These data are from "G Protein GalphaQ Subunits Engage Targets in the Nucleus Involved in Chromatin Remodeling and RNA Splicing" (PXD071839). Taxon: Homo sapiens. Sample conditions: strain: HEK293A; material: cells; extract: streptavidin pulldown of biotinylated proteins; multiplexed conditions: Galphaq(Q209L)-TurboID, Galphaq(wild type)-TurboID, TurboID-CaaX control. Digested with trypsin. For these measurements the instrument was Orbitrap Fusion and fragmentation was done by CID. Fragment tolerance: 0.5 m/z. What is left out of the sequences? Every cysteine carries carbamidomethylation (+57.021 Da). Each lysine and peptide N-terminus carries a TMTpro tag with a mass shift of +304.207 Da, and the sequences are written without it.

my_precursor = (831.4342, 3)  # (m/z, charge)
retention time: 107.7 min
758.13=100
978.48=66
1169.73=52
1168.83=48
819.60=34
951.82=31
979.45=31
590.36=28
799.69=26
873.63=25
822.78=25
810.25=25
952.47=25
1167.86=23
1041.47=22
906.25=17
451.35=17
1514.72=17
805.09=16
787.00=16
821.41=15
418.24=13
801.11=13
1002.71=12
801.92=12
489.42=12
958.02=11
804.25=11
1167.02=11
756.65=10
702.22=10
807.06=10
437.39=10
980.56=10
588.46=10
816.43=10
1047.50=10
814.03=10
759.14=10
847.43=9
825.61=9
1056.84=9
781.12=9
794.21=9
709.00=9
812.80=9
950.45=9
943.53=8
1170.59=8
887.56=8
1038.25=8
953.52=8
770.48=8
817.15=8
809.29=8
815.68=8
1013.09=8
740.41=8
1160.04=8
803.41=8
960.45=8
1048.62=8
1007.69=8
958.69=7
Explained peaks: 418.24 b1, 437.39 y5^2, 451.35 y1, 489.42 b2, 588.46 y2, 590.36 b3, 758.13 y11^2, 810.25 b12^2, 825.61 parent-18^3, 847.43 b5, 873.63 y5, 943.53 y6-17 or y14-17^2, 950.45 a6, 951.82 y14^2, 978.48 b6, 979.45 b6+i, 1002.71 y15^2, 1038.25 y16^2, 1047.50 y7, 1048.62 y7+i, 1514.72 y11 or b11-18
Suggested sequence: LATPCMPPLCSSPTSHK
Estimated probability: 99%
Next best: -
Precursor error: -3.0 ppm | Intensity explained: 43% | Bond coverage: 9 of 16 | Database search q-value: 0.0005 | Protein: E3 ubiquitin-protein ligase HERC2 (HERC2, O95714) | Species: Homo sapiens | Measured neutral mass: 2491.281 Da